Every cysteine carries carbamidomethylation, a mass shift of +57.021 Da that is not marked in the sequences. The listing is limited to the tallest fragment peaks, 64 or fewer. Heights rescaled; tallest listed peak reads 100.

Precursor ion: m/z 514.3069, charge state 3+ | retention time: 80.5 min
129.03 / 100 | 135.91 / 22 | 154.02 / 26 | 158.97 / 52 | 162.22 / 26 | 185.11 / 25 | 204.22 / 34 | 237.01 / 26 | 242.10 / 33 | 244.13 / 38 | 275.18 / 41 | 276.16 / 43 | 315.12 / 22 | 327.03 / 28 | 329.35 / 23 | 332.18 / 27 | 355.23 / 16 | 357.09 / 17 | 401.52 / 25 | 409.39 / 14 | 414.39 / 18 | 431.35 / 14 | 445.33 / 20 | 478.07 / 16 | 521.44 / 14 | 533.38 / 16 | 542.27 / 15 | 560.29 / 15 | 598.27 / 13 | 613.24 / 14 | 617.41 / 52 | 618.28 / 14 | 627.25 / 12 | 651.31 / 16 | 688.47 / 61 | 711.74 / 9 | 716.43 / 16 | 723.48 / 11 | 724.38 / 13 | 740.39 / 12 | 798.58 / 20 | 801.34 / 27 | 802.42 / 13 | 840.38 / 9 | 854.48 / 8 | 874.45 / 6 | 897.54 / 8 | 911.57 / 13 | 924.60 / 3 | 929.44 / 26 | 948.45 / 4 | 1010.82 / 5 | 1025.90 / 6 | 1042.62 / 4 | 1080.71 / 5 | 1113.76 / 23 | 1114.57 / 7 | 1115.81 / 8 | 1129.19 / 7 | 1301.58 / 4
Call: LSVQALGALAGDLKGK
Estimated confidence: confident, 99%
Other candidates: none close
Calculated mass: 1539.8984 Da | Error: +0.3 ppm | Share of listed intensity explained: 42% | Bond coverage: 10 of 15 | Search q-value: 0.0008 | Protein: creatine kinase (ckba, A0A8M6Z2B4) | Observed mass: 1539.899 Da | Order not fixed by the main ion series: L1-Q4, G7-A8, G15-K16
Matched peaks: y1-H2O = 129.03, y2 = 204.22, y3 = 332.18, y8^2+ = 401.52, y4 = 445.33, y5-H2O = 542.27, y5 = 560.29, y6 = 617.41, y6 iso1 = 618.28, b7-H2O = 651.31, y7 = 688.47, b8 = 740.39, y8 = 801.34, y8 iso1 = 802.42, y9-H2O = 854.48, y10-H2O = 911.57, b10 = 924.60, y10 = 929.44, y11 = 1042.62, y12 = 1113.76, y12 iso1 = 1114.57

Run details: In terms of species, the sample is from Danio rerio. The sample was digested using trypsin. Instrument: LTQ Orbitrap (fragmentation by HCD). Fragment m/z values are accurate only to about 0.5.